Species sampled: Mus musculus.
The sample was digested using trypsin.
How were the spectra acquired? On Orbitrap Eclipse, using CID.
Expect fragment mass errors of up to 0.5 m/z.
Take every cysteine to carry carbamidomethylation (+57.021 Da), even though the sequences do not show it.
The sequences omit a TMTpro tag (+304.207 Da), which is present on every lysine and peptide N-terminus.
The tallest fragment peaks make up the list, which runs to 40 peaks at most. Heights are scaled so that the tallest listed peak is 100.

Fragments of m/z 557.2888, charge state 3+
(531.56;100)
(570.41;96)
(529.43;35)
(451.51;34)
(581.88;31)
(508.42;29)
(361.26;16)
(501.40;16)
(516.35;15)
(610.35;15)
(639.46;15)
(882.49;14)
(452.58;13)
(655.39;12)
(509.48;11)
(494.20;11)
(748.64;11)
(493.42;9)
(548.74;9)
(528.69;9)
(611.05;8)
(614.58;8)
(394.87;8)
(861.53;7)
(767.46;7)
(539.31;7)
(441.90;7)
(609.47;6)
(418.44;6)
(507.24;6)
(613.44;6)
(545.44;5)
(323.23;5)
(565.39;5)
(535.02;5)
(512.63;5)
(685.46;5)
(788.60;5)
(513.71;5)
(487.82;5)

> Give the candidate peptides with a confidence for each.
  LLPCDQMFWR | 0.99

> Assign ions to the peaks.
y2 361.26, b4^2 394.87, b1 418.44, y6^2 441.90, y3 508.42, y3 M+1 509.48, b6^2 516.35, b2 531.56, y8^2 570.41, b7^2 581.88, y4 639.46, b8^2 655.39, b9^2 748.64, y5 767.46, b4 788.60, y6 882.49

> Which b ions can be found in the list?
b1, b2, b4, b6, b7, b8 and b9.

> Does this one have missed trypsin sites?
No.

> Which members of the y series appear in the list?
y2, y3, y4, y5, y6 and y8.

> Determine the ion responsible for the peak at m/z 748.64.
Peak at m/z 748.64, assigned b9^2: the first 9 residues (LLPCDQMFW), charge 2+.